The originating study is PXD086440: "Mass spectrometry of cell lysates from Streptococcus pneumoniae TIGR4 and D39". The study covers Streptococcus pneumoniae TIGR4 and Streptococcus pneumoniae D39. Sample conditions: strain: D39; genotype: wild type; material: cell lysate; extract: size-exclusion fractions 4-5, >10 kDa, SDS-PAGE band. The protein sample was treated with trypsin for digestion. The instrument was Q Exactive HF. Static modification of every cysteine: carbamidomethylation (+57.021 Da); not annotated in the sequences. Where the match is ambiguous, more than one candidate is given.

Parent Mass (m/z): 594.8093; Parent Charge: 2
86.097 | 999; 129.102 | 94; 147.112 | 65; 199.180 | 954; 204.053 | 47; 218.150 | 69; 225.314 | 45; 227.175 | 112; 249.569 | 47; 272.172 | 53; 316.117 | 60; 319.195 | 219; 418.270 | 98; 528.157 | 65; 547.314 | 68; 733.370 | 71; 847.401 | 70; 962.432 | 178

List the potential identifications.
LIDNGEEVTAK
Certainty: 99%

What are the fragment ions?
147.112: y1
218.150: y2
319.195: y3
418.270: y4
547.314: y5
733.370: y7
847.401: y8
962.432: y9
227.175: b2
129.102: y1-18
199.180: a2
86.097: L/I immonium

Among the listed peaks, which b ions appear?
b2.

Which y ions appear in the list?
y1, y2, y3, y4, y5, y7, y8 and y9.

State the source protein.
Glucokinase (gki, A0A0H2ZPW6, Streptococcus pneumoniae), residues 214 to 224.